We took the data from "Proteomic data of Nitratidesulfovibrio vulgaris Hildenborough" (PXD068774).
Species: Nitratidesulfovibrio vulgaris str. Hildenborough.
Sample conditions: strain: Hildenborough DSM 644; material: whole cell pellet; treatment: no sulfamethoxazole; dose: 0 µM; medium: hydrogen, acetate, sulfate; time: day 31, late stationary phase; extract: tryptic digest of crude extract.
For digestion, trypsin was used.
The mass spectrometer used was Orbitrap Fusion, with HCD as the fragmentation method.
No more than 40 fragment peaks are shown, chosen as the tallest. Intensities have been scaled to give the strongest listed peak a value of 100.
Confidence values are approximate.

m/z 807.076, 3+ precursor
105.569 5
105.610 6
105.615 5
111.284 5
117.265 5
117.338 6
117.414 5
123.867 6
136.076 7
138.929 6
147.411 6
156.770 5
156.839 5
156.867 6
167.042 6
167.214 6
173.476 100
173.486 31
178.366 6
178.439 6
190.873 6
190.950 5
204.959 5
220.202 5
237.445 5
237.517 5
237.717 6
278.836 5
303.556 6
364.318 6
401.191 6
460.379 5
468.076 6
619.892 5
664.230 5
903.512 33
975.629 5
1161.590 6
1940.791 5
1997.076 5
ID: IEQIGSPQEIYEEPANLYVAR, 60% / another sequence or form, 40%
Precursor neutral mass: 2418.206 Da
Identified fragments: {"136.08": "Y immonium", "903.51": "y8", "1161.59": "y10"}